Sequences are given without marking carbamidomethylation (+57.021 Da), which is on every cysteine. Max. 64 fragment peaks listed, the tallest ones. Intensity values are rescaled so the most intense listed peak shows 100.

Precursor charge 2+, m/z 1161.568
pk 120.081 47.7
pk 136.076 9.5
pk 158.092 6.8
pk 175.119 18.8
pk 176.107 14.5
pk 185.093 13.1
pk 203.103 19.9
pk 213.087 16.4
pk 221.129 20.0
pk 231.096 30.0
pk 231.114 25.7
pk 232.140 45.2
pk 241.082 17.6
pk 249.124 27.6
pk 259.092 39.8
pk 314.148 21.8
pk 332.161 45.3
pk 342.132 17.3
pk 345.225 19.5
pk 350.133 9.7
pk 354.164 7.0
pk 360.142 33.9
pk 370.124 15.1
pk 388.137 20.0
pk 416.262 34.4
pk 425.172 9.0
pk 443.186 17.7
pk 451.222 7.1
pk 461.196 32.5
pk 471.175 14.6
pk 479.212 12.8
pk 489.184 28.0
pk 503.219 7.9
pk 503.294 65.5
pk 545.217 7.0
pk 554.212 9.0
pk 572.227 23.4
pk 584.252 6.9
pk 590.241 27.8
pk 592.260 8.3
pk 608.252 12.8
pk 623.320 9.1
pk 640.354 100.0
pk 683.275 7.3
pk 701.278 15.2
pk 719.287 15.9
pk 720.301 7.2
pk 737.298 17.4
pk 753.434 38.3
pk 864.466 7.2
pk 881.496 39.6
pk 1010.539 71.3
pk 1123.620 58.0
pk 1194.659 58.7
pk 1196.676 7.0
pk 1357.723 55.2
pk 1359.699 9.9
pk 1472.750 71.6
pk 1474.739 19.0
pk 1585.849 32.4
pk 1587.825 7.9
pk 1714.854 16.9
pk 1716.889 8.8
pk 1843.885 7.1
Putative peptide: FTTEEEIDYAIEQIHSAIGR (0.99)
Calculated monoisotopic mass: 2321.1176 Da; From protein: Cysteine desulfurase IscS (iscS, B4EZU8); Protein positions: 360-379; Order taken from the database: F1-T2, T3-E4
Marked peaks: 175.119 y1, 232.140 y2, 345.225 y3, 416.262 y4, 503.294 y5, 640.354 y6, 753.434 y7, 881.496 y8, 1010.539 y9, 1123.620 y10, 1194.659 y11, 1357.723 y12, 1472.750 y13, 249.124 b2, 479.212 b4, 608.252 b5, 737.298 b6, 158.092 y1-NH3, 623.320 y6-NH3, 864.466 y8-NH3, 231.114 b2-H2O, 332.161 b3-H2O, 590.241 b5-H2O, 719.287 b6-H2O, 221.129 a2, 451.222 a4, 185.093 internal-TT-H2O, 203.103 internal-TT, 213.087 internal-TE-H2O, 231.096 internal-TE, 241.082 internal-EE-H2O, 259.092 internal-EE, 342.132 internal-TEE-H2O, 350.133 internal-DYA, 360.142 internal-TEE, 370.124 internal-EEE-H2O, 388.137 internal-EEE, 489.184 internal-TEEE, 120.081 immonium F, 136.076 immonium Y

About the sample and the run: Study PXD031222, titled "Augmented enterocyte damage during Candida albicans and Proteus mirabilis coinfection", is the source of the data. Organisms in this study: Candida albicans and Proteus mirabilis HI4320. Conditions of this sample: strain: HI4320; medium: KBM cell culture medium; treatment: none (unconditioned medium); time: 5 h. Enzyme used for proteolysis: trypsin. Analysis was carried out on Q Exactive HF.